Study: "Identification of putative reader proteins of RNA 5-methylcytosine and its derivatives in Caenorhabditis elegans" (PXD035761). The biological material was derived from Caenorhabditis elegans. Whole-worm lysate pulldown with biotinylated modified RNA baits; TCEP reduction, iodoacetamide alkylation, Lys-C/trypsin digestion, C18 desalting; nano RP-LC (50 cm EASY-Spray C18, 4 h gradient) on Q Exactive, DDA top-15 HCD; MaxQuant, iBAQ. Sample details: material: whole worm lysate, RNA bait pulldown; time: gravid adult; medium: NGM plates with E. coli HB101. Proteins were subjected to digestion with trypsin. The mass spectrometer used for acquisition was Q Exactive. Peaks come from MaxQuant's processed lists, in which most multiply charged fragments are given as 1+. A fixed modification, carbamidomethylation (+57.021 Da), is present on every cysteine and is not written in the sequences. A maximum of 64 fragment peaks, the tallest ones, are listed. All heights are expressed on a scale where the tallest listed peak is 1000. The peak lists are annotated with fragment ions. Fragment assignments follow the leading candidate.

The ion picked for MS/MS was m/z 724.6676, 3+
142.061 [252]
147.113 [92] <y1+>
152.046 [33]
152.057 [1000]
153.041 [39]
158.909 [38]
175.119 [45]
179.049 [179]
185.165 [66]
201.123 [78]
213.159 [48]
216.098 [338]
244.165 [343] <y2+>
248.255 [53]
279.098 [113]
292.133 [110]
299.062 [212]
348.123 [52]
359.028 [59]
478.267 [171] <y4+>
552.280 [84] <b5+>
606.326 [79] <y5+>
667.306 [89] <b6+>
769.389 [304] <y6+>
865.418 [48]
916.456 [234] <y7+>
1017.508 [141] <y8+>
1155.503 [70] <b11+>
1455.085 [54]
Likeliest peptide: VSEHVDSTGNETFYQSFPK
Chance of being right: 0.99
Mods: none
Share of listed intensity explained: 36%
Cleavages seen: 9 of 18
Source protein: Serine/arginine repetitive matrix protein 2-like (CELE_F49C12.15, G5EEX7)
Location: 524-542
Order not fixed by the main ion series: V1-V5, S7-E11, S16-F17